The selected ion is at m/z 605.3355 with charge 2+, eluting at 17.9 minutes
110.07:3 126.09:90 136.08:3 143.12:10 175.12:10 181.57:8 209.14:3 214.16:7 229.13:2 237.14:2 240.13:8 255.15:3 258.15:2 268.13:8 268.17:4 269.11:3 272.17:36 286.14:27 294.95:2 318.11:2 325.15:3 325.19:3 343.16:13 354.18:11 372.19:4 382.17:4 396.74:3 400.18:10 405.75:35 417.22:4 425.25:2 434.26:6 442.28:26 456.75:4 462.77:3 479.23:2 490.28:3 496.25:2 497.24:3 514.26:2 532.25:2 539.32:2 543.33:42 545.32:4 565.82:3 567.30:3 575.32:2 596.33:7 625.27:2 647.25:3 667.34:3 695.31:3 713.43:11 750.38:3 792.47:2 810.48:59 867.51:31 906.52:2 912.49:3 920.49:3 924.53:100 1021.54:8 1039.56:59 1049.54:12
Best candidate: K(ac)DGGPK(ac)TK(ac)PR
P(correct): 90%
Also possible: none found
Calculated mass: 1208.6513 Da; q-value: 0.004; Order not fixed by the main ion series: none
Assigned peaks:
175.12 y1
272.17 y2
442.28 y3
543.33 y4
713.43 y5
810.48 y6
405.75 y6(2+)
867.51 y7
434.26 y7(2+)
924.53 y8
462.77 y8(2+)
1039.56 y9
286.14 b2
343.16 b3
400.18 b4
497.24 b5
667.34 b6
255.15 y2-NH3
425.25 y3-NH3
792.47 y6-H2O
396.74 y6-H2O(2+)
906.52 y8-H2O
1021.54 y9-H2O
268.13 b2-H2O
269.11 b2-NH3
325.15 b3-H2O
382.17 b4-H2O
479.23 b5-H2O
750.38 b7-H2O
920.49 b8-H2O
143.12 a1
258.15 a2
372.19 a4
596.33 prec-H2O(2+)
268.17 internal-PK(ac)
325.19 internal-GPK(ac)
539.32 internal-PK(ac)TK(ac)
126.09 immonium K(ac)-NH3

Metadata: The biological source of the sample is Saccharomyces cerevisiae. Experimental condition: material: cells; medium: medium lacking leucine and uracil. Peptides were produced with trypsin as the protease. Instrument = Orbitrap Eclipse; fragmentation = HCD.